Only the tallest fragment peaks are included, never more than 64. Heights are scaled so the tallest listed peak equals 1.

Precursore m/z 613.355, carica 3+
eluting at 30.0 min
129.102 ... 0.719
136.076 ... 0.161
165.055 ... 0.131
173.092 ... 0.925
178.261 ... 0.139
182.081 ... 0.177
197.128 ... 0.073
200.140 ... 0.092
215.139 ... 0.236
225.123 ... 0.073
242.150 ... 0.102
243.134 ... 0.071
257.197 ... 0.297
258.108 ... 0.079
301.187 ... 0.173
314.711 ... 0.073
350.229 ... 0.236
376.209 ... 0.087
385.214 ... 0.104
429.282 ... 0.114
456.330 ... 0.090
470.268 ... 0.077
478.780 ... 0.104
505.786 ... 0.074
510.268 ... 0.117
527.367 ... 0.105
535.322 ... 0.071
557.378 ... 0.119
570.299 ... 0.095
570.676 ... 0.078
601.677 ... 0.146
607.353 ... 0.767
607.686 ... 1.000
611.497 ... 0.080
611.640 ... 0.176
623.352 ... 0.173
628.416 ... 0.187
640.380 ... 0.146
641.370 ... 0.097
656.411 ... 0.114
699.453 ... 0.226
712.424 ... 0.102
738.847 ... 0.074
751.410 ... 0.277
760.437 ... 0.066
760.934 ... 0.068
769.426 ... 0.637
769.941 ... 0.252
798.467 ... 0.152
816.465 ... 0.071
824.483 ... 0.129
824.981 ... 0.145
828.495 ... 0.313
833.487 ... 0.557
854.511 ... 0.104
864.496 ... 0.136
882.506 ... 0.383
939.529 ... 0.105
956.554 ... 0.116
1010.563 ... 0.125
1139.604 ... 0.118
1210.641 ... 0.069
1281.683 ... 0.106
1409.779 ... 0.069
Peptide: ELERIQIQEAAKKKPG - 99%
Theoretical neutral mass: 1837.0421 Da | Share of listed intensity explained: 76% | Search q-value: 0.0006 | Protein: Testican-2 (SPOCK2, Q92563) | Position in protein: 316-331 | Protein's organism: Homo sapiens | Observed mass: 1837.043 Da | Order not fixed by the main ion series: E1-L2, E3-Q6, P15-G16
Peak assignments:
- y2, 173.092
- y3, 301.187
- y4, 429.282
- y5, 557.378
- y6, 628.416
- y6++, 314.711
- y7, 699.453
- y7++, 350.229
- y8, 828.495
- y9, 956.554
- y9++, 478.780
- y10++, 535.322
- y14++, 798.467
- b2, 243.134
- b6, 769.426
- b6++, 385.214
- b7, 882.506
- b8, 1010.563
- b8++, 505.786
- b9, 1139.604
- b10, 1210.641
- b11, 1281.683
- b12, 1409.779
- b14++, 833.487
- y9-NH3, 939.529
- y9-NH3++, 470.268
- b2-H2O, 225.123
- b4-H2O, 510.268
- b5-H2O, 623.352
- b6-H2O, 751.410
- b6-H2O++, 376.209
- b7-H2O, 864.496
- b13-H2O++, 760.437
- b14-H2O++, 824.483
- b14-NH3++, 824.981
- a2, 215.139
- a7, 854.511
- p-H2O+++, 607.353
- p-NH3+++, 607.686
- internal AK, 200.140
- internal IQ, 242.150
- internal KK, 257.197
- internal QE, 258.108
- internal AKKK, 456.330
- b13-H2O++ isotope, 760.934

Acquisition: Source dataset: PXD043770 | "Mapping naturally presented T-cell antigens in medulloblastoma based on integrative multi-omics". The material is from Homo sapiens. Conditions of this sample: material: brain tumor tissue; clinical group: medulloblastoma; extract: HLA class II immunoprecipitation (Tü39 and L243). The peptides were not produced by a protease digestion step. Tandem mass spectra were obtained on Orbitrap Fusion Lumos by means of HCD fragmentation.